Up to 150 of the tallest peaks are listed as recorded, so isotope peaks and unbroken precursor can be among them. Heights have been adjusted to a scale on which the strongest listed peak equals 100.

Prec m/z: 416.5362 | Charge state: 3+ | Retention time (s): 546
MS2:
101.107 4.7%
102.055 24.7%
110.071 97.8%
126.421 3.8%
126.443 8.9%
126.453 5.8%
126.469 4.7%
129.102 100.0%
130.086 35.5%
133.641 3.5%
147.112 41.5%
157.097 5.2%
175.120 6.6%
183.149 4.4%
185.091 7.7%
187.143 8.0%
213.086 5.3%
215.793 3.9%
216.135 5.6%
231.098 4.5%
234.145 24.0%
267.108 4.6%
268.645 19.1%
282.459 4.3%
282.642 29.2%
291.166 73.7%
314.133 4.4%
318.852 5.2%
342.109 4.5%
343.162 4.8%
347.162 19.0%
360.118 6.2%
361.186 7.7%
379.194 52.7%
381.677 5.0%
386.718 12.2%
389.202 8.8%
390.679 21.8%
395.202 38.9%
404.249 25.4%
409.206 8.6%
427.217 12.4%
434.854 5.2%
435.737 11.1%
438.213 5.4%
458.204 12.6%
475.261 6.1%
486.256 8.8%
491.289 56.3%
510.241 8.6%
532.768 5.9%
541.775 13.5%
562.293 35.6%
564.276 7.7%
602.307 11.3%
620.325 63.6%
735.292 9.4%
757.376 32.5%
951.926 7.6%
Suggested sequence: M[Oxidation]ETLHESLGSK (secure)
Monoisotopic mass: 1246.5864 Da
Precursor error: +0.3 ppm
Cleavages seen: 9 of 10
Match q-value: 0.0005
Protein's organism: Sordaria macrospora
Neutral mass: 1246.587 Da
Specificity: one end was not made by the enzyme
Order not shown by the fragments: M1-E2
Peak identities: y1-H2O (129.102) | immonium H (110.071) | y3 (291.166) | y6 (620.325) | y5 (491.289) | y7^2 (379.194) | y1 (147.112) | prec-CH4SO^3 (395.202) | y1-NH3 (130.086) | y7 (757.376) | y4 (404.249) | immonium E (102.055) | y2 (234.145) | y10-H2O^2 (541.775) | y8-NH3^2 (427.217) | y6-H2O (602.307) | y8^2 (435.737) | y9^2 (486.256) | b5-CH4SO (564.276) | b3-H2O (360.118) | y2-H2O (216.135) | b2-CH4SO (213.086) | immonium K (101.107) | int HE (267.108) | int ET (231.098) | b3-CH4SO (314.133)

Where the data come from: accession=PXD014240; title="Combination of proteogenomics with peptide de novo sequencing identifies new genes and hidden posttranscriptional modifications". The biological material was derived from Sordaria macrospora. The sample: strain: R19027 (wild type); genotype: wild type; genome: PRJNA391581; material: mycelium; time: 7 days; medium: BMM liquid medium; method: trypsin digestion, pH 8. enzyme=trypsin.